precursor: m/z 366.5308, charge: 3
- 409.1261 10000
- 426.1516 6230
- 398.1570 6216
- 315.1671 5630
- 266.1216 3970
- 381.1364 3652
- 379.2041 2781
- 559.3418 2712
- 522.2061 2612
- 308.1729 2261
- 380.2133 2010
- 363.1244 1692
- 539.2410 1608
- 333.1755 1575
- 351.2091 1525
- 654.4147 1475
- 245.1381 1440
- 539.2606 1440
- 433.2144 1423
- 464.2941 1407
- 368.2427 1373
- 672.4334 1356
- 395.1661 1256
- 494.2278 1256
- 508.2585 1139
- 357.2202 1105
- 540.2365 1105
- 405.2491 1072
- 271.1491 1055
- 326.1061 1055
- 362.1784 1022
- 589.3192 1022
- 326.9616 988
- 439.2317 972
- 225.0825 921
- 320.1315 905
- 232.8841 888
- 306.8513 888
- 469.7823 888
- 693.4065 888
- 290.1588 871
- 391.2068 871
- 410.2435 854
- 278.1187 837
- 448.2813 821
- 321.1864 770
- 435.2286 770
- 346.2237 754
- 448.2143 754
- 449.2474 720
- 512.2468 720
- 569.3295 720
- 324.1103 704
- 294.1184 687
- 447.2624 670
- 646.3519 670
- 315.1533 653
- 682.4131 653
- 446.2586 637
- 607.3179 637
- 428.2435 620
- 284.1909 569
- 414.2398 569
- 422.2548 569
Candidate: C[Carbamidomethyl]AGHLLLEGK
Match confidence: very strong, 99%
Calculated monoisotopic mass: 1096.5699 Da
Matched intensity: 38%
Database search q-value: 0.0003
Source protein: acetyl-CoA C-acyltransferase (CCNA_03575, A0A0H3CFB3)
Protein positions: 360-369
Taxon: Caulobacter vibrioides
Measured neutral mass: 1096.571 Da
Stretches of unproven order: C1-G3, E8-K10
Explained peaks: 266.1216 [int. AGH], 308.1729 [int. GHL], 315.1671 [y(3)-H2O], 333.1755 [y(3)], 379.2041 [int. AGHL], 398.1570 [a(4)], 405.2491 [y(7)(2+)], 426.1516 [b(4)], 428.2435 [y(4)-H2O], 446.2586 [y(4)], 539.2410 [b(5)], 559.3418 [y(5)], 654.4147 [y(6)-H2O], 672.4334 [y(6)]

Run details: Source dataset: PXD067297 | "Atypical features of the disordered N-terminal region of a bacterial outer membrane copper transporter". In terms of species, the sample is from Caulobacter vibrioides NA1000. The sample: strain: NA1000; medium: PYE. Proteolysis: trypsin. Measured on timsTOF Pro.